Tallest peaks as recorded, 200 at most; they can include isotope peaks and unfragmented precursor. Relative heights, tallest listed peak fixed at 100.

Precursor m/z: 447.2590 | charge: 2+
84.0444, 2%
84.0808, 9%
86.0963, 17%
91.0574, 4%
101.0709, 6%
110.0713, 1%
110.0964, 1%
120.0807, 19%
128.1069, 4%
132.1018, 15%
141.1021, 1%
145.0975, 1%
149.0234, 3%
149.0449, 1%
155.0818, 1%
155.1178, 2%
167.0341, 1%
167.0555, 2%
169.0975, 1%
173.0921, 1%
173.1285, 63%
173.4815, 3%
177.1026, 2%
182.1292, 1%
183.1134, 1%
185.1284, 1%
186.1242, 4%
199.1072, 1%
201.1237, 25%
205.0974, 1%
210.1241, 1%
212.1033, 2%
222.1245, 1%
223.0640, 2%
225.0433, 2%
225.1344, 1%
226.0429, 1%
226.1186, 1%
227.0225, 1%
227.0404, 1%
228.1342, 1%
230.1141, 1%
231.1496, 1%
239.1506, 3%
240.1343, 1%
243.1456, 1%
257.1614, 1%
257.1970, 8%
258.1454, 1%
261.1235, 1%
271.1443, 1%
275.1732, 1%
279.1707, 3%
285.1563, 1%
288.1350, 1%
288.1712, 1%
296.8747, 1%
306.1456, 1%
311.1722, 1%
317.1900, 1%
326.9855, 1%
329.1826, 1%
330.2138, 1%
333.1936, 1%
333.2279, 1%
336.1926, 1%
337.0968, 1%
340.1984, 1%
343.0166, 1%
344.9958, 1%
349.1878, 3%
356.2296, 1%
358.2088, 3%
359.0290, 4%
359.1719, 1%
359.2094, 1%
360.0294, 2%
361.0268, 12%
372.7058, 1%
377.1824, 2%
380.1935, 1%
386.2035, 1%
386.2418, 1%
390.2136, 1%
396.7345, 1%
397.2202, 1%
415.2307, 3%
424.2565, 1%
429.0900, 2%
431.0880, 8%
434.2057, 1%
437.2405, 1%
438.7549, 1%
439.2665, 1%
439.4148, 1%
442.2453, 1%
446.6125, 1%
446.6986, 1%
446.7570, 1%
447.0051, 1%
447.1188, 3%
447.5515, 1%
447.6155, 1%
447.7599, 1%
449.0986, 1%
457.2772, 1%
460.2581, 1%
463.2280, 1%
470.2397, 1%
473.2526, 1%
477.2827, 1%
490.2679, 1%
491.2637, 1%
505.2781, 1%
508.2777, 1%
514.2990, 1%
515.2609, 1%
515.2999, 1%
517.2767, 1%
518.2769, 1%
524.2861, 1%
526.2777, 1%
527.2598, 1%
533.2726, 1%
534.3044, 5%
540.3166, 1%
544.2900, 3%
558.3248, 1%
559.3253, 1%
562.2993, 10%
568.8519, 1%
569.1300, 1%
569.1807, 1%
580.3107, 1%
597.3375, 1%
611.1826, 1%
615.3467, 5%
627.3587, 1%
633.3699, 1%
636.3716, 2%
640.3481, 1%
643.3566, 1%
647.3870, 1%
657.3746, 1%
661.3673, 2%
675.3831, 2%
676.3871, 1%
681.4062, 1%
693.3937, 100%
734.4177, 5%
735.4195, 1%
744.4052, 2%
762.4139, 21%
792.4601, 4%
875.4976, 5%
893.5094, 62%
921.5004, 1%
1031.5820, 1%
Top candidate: TVGKATGFL
Probability correct: 0.99
Runners-up: none found
Chemical formula: C41H68N10O12 | Calculated mass: 892.5018 Da | Share of listed intensity explained: 73% | Backbone bonds with an ion: 8 of 8 | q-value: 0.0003 | From protein: ATP-citrate synthase (ACLY, P53396) | Neutral mass: 892.503 Da | Order not shown by the fragments: none
Identified fragments: 84.0808 = imm(K-NH3), 86.0963 = imm(L/I), 120.0807 = imm(F), 132.1018 = y1, 145.0975 = int. AT-CO, 155.0818 = int. AT-H2O, 173.0921 = int. AT, 173.1285 = a2, 177.1026 = int. GF-CO, 183.1134 = b2-H2O, 186.1242 = int. GK, 201.1237 = b2, 205.0974 = int. GF, 212.1033 = int. ATG-H2O, 230.1141 = int. ATG, 240.1343 = b3-H2O, 257.1614 = int. GKA, 258.1454 = b3, 279.1707 = y2, 288.1350 = int. TGF-H2O, 306.1456 = int. TGF, 336.1926 = y3, 356.2296 = int. VGKA, 358.2088 = int. GKAT, 359.2094 = int. GKAT M+1, 372.7058 = b8-H2O++, 377.1824 = int. ATGF, 386.2418 = b4, 396.7345 = y8++, 437.2405 = y4, 439.2665 = b5-H2O, 457.2772 = b5, 490.2679 = y5-H2O, 508.2777 = y5, 540.3166 = b6-H2O, 558.3248 = b6, 559.3253 = b6 M+1, 597.3375 = b7-H2O, 615.3467 = b7, 636.3716 = y6, 675.3831 = y7-H2O, 676.3871 = y7-H2O M+1, 693.3937 = y7, 734.4177 = a8, 735.4195 = a8 M+1, 744.4052 = b8-H2O, 762.4139 = b8, 792.4601 = y8, 893.5094 = precursor

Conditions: Taxon: Homo sapiens. The sample: run type: fraction series; strain: SK-N-MC expressing HLA-A*02:01; material: cells; health: Ewing sarcoma; treatment: untreated; extract: HLA class I peptides (bb7.2 immunoprecipitation); fraction: 10. The peptides under study were measured in the absence of a protease digestion step. Analysis was carried out on Orbitrap Fusion.